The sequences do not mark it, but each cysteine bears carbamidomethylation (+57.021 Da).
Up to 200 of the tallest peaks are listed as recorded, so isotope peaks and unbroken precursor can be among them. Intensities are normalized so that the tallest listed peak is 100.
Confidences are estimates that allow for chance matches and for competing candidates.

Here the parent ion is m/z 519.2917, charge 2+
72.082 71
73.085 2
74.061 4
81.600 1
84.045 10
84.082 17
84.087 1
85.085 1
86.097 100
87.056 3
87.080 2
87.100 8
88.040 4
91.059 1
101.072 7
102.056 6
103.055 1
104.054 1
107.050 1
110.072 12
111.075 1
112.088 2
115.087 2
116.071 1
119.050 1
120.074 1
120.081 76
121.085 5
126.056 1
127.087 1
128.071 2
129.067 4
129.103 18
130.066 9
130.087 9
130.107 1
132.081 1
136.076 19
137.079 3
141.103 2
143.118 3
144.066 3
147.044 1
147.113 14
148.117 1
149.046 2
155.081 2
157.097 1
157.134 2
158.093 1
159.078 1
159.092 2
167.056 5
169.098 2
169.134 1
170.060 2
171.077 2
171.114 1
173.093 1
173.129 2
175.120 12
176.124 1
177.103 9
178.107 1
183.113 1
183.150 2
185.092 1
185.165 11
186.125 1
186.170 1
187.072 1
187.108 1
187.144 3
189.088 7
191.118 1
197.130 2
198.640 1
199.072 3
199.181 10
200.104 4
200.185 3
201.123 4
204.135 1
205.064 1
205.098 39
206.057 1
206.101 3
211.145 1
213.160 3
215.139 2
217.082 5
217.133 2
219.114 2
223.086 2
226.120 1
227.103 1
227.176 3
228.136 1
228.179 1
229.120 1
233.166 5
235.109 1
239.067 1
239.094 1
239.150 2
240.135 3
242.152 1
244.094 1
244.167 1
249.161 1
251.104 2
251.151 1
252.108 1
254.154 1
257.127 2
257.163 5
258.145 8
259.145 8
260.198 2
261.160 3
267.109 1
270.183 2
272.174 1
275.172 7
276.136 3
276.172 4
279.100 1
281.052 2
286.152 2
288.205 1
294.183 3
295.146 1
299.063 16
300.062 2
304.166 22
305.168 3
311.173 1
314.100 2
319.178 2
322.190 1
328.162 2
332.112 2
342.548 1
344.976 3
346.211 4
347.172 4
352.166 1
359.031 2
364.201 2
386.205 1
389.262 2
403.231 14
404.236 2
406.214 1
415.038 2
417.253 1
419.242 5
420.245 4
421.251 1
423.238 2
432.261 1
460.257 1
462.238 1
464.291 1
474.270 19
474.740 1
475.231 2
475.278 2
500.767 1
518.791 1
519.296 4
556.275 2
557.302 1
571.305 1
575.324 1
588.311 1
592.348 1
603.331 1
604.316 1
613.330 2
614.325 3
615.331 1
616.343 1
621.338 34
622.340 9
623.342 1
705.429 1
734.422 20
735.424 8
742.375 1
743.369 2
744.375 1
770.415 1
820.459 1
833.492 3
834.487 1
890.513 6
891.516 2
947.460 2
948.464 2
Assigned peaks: 147.113 = y1; 275.172 = y2; 346.211 = y3; 403.231 = y4; 474.270 = y5; 621.338 = y6; 311.173 = y6^2; 734.422 = y7; 833.492 = y8; 890.513 = y9; 205.098 = b2; 304.166 = b3; 417.253 = b4; 129.103 = y1-H2O; 130.087 = y1-NH3; 257.163 = y2-H2O; 258.145 = y2-NH3; 386.205 = y4-NH3; 604.316 = y6-NH3; 177.103 = a2; 276.172 = a3; 519.296 = precursor^2; 129.067 = int AG; 157.097 = int GV; 185.165 = int VI-CO; 191.118 = int FA-CO; 200.104 = int AQ; 213.160 = int VI; 219.114 = int FA; 233.166 = int IF-CO; 257.127 = int GAQ; 261.160 = int IF; 270.183 = int GVI; 276.136 = int FAG; 328.162 = int AGAQ; 347.172 = int FAGA; 72.082 = Imm-V; 84.045 = Imm-Q-NH3; 84.082 = Imm-K-NH3; 86.097 = Imm-L/I; 101.072 = Imm-Q; 120.081 = Imm-F; 73.085 = Imm-V 13C; 85.085 = Imm-K-NH3 13C; 87.100 = Imm-L/I 13C; 121.085 = Imm-F 13C; 130.107 = y1-H2O 13C; 148.117 = y1 13C; 178.107 = a2 13C; 186.170 = int VI-CO 13C; 206.101 = b2 13C; 305.168 = b3 13C; 404.236 = y4 13C; 475.278 = y5 13C; 622.340 = y6 13C; 623.342 = y6 13C2; 735.424 = y7 13C; 891.516 = y9 13C
Likeliest peptide: FGVIFAGAQK (almost certain)
Molecular formula: C50H76N12O12; Calculated mass: 1036.5706 Da; Precursor error: -1.7 ppm; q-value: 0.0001; From protein: Phosphoserine aminotransferase (PSAT1, Q9Y617); Location: 191-200; Organism: Homo sapiens; Neutral mass: 1036.569 Da
Likely interfering peptide: DTDIQGFLK, 2+, precursor 518.77. Ions: 217.082 = b2; 260.198 = y2; 332.112 = b3; 464.291 = y4; 592.348 = y5; 705.429 = y6; 820.459 = y7

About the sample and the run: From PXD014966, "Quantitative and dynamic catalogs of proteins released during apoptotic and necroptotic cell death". Species: Homo sapiens. Recorded for this sample: time: 7 h; method: label-free. The peptides result from digestion with trypsin. Fragmentation: HCD.